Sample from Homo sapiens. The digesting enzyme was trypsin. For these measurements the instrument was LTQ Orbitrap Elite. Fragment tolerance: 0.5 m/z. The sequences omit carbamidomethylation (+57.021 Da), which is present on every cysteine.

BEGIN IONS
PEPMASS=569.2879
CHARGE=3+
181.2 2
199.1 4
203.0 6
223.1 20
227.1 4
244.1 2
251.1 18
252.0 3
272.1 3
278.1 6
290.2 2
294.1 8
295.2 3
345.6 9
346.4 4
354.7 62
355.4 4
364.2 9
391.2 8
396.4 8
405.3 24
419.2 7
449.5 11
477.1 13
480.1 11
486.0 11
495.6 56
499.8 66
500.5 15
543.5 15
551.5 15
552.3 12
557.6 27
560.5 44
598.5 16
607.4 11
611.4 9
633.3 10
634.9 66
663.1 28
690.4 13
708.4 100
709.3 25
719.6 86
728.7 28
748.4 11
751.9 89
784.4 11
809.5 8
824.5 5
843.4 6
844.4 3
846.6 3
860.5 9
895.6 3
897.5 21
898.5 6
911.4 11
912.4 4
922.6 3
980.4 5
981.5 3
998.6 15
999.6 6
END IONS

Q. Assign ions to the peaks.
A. y1+ +R[+6.0201] at 181.2; y5+ at 611.4; y6+ +P at 708.4; y6++ at 354.7; y7+ +T at 809.5; y7++ at 405.3; y8+ +L at 922.6; y10++ +YQ at 607.4; y12++ +IE at 728.7; b2+ +SY at 251.1; b3+ +I at 364.2; b6+ +EYQ at 784.4; b7+ +L at 897.5; b7++ at 449.5; b8+ +T at 998.6; b8++ at 499.8; y6-H2O+ at 690.4; b8-H2O+ at 980.4; a2+ at 223.1; y10-H2O++ or b10++ at 598.5; y6+ isotope at 709.3; b7+ isotope at 898.5; b8-H2O+ isotope at 981.5; b8+ isotope at 999.6

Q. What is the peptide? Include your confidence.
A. SYIEYQLTPTNTNR[+6.0201] (99%)

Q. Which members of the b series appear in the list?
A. b2, b3, b6, b7 and b8.

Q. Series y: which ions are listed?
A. y1, y5, y6, y7, y8, y10 and y12.